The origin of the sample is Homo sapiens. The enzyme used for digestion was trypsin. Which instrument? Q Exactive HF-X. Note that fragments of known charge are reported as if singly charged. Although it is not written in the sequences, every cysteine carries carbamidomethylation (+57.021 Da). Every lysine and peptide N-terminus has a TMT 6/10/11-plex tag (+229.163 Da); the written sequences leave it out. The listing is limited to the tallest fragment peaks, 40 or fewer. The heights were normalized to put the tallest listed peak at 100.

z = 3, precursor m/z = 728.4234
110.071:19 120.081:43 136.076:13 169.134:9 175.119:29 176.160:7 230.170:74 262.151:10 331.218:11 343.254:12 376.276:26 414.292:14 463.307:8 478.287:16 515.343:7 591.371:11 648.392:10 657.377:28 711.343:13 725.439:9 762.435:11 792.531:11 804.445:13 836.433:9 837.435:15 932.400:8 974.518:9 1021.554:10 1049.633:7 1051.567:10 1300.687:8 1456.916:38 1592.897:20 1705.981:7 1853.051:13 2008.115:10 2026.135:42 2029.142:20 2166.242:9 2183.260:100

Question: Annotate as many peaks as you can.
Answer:
mz,ion
175.119,y1+
792.531,y4+
1049.633,y6+
1592.897,y12+
1705.981,y13+
1853.051,y14+
331.218,b1+
478.287,b2+
591.371,b3+
648.392,b4+
762.435,b5+
1021.554,b8+
2183.260,prec+
120.081,imm F
230.170,intact tag

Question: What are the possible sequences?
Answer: TFIGNSTAIQELFKR
Posterior probability: 99%

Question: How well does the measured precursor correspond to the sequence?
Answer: From the calculated m/z, 728.4245, an error of -1.5 ppm follows.